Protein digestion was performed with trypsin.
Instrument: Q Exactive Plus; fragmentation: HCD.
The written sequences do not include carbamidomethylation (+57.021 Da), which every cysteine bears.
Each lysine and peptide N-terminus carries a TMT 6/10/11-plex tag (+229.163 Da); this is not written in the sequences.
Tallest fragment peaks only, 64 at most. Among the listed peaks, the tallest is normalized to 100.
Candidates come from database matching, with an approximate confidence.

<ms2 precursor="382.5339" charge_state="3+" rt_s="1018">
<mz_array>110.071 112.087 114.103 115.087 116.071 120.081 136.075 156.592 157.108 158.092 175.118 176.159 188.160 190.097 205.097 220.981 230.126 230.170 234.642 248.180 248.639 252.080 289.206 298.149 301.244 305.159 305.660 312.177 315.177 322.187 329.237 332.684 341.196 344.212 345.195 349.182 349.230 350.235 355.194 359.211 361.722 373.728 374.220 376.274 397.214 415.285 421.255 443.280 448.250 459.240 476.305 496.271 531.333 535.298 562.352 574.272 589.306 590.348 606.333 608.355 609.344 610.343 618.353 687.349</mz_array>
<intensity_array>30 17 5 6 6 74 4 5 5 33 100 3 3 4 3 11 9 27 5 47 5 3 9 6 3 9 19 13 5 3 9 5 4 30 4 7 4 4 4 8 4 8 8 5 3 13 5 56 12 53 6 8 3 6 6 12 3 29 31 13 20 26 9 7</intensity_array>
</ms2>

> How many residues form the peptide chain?
Length: 7 residues.

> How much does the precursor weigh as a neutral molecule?
Multiplying (m/z − 1.00728) by 3 gives a neutral mass of 1144.580 Da.

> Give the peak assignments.
175.118: y(1)+ +R; 312.177: y(2)+ +H; 156.592: y(2)++; 230.126: y(3)++ +F; 574.272: y(4)+ +D; 344.212: b(1)+ +N; 459.240: b(2)+ +D; 687.349: b(4)+ +LD; 157.108: y(1)-H2O+; 158.092: y(1)-NH3+; 110.071: immonium H; 112.087: immonium R-NH3; 120.081: immonium F; 230.170: tag ion

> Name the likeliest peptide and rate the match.
- NDLDFHR	almost certain

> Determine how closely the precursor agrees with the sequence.
m/z calculated: 382.5349. Resulting error: -2.6 ppm.

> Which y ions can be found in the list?
y1, y2, y3 and y4.

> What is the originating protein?
UvrABC system protein B (uvrB, A0A6P1ZIX3), residues 184 to 190.

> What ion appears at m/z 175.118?
The ion y(1)+ gives the peak at m/z 175.118; it corresponds to the last residue (R), charge 1+.